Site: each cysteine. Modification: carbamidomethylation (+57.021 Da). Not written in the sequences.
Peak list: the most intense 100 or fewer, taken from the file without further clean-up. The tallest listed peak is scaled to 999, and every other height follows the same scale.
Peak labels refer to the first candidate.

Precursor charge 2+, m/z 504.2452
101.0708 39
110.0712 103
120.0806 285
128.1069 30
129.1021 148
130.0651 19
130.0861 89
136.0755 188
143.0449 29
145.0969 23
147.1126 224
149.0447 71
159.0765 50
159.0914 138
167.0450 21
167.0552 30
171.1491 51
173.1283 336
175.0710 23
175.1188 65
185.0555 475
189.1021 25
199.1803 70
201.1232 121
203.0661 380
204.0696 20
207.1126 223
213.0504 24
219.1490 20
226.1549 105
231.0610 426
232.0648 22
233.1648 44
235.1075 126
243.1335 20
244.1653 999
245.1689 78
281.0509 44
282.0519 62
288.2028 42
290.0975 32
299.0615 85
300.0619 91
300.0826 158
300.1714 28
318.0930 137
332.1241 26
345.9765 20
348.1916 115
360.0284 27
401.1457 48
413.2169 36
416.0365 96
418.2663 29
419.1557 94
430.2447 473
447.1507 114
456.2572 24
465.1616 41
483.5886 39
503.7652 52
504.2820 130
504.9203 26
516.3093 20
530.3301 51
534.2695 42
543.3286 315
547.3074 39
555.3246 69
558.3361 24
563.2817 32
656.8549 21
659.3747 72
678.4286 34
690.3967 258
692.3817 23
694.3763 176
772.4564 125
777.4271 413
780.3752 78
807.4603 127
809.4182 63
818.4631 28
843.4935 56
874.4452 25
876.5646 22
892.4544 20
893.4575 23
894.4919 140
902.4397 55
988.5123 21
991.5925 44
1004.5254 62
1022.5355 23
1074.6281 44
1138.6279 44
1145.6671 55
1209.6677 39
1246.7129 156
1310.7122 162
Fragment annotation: 244.1653: y2, 430.2447: y3, 231.0610: b2, 777.4271: y6, 203.0661: a2, 543.3286: y4, 120.0806: imm F, 690.3967: y5, 147.1126: y1, 207.1126: internal-SF-28, 300.0826: b3-18, 129.1021: y1-18, 159.0914: imm W, 318.0930: b3, 235.1075: internal-SF, 348.1916: internal-SFI, 447.1507: b4-18, 226.1549: y2-18, 130.0861: y1-17, 245.1689: y2+i, 534.2695: internal-SFIW, 465.1616: b4, 413.2169: y3-17, 290.0975: a3, 300.1714: internal-IW, 874.4452: y7-18, 213.0504: b2-18, 232.0648: b2+i, 204.0696: a2+i, 892.4544: y7
Candidate: DDSFIWPK (confidence 0.99)
Formula: C48H66N10O14
Calculated mass: 1006.4760 Da
Explained intensity: 54%
Bonds covered: 7 of 7
Residues whose order the peaks leave open: none

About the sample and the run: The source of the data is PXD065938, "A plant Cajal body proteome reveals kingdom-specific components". Species sampled: Nicotiana benthamiana. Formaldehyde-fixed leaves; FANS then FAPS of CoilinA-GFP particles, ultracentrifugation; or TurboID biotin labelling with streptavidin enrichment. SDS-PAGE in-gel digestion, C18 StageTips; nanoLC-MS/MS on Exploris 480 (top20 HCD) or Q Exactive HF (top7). Recorded for this sample: material: leaf nuclear fractions and isolated Cajal bodies; extract: fluorescence-activated sorted nuclei and particles, crosslink reversed; method: label-free, Orbitrap Exploris 480, top20 HCD; pooled peak list. Proteins were proteolysed with trypsin. Fragment peaks have been charge-reduced to 1+ wherever their charge could be determined.